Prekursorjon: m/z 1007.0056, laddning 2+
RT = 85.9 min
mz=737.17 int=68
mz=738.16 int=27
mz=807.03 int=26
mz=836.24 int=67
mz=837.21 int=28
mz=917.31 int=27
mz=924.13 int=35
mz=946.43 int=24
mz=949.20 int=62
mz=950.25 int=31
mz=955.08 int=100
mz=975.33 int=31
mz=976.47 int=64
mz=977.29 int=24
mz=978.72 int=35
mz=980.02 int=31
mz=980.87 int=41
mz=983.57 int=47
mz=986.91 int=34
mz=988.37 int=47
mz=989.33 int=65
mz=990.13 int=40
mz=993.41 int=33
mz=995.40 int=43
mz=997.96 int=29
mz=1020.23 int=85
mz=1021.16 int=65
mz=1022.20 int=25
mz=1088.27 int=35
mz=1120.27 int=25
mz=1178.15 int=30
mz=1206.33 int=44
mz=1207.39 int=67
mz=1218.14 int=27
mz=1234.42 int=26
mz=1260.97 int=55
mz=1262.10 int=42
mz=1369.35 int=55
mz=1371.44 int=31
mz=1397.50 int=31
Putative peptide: GPGTAMEYSVALVEQLYGK
Posterior probability: 90%
Modified residues: none
Chemical formula: C90H141N21O29S
Calculated monoisotopic mass: 2011.9925 Da
Mass error: +2.1 ppm
Order not fixed by the main ion series: G1-E7, S9-V10, E14-K19
Peak labels: 737.17 = y6; 738.16 = y6 isotope; 807.03 = b8; 836.24 = y7; 837.21 = y7 isotope; 949.20 = y8; 950.25 = y8 isotope; 997.96 = p-18^2; 1020.23 = y9; 1021.16 = y9 isotope; 1206.33 = y11; 1369.35 = y12

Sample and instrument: Cleaved with trypsin. The fragments were produced by CID. Fragment tolerance: 0.5 m/z.